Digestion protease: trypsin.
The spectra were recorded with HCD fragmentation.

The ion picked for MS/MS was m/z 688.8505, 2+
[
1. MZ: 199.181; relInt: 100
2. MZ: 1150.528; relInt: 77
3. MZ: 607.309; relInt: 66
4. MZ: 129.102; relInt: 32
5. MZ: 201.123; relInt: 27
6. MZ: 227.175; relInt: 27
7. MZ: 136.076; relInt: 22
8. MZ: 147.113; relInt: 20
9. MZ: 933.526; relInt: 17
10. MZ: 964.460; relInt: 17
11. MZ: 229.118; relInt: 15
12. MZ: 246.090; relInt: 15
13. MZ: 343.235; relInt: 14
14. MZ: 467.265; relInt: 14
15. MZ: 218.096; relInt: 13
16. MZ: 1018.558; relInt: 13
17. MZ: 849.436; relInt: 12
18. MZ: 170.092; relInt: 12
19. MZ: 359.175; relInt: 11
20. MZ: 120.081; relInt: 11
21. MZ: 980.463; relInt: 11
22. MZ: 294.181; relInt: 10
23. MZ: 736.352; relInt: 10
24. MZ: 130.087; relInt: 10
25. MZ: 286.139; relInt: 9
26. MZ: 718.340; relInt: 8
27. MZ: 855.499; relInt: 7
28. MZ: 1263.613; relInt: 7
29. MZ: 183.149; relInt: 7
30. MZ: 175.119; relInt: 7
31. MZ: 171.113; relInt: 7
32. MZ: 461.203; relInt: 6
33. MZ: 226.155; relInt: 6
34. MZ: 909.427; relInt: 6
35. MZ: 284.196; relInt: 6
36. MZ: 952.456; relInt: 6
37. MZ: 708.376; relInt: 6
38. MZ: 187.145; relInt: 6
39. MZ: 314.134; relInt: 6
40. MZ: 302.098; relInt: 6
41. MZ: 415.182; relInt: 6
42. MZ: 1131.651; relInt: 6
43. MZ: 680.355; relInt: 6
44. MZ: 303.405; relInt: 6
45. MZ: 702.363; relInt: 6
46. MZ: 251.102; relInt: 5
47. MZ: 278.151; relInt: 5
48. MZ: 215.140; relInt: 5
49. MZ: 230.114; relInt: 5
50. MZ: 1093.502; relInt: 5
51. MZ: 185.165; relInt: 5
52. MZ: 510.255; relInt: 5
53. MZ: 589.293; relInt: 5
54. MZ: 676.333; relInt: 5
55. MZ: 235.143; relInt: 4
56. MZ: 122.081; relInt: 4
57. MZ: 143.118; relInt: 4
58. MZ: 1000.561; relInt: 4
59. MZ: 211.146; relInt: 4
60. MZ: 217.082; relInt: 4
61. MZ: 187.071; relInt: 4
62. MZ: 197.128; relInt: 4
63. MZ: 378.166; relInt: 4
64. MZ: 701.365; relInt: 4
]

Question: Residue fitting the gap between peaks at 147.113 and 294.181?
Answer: A residue mass of 147.068, that of phenylalanine (F), matches the observed gap of 147.068.

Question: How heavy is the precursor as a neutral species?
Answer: It comes to 1375.686 Da, via (m/z − 1.00728) × 2.

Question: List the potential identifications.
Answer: IIGEDLEPSEFK [99%]

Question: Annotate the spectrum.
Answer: 147.11 [y1]; 294.18 [y2]; 510.26 [y4]; 607.31 [y5]; 736.35 [y6]; 849.44 [y7]; 964.46 [y8]; 1093.50 [y9]; 1150.53 [y10]; 1263.61 [y11]; 227.18 [b2]; 284.20 [b3]; 129.10 [y1-H2O]; 130.09 [y1-NH3]; 589.29 [y5-H2O]; 718.34 [y6-H2O]; 199.18 [a2]; 143.12 [int(IG-CO)]; 171.11 [int(IG)]; 187.07 [int(GE)]; 201.12 [int(DL-CO)]; 217.08 [int(SE)]; 229.12 [int(DL)]; 302.10 [int(GED)]; 314.13 [int(EPS)]; 415.18 [int(IGED)]; 461.20 [int(PSEF)]; 120.08 [imm. F]

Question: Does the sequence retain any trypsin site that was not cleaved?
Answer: There are none.

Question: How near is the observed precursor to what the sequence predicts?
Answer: A theoretical m/z of 688.8508 puts the error at -0.5 ppm.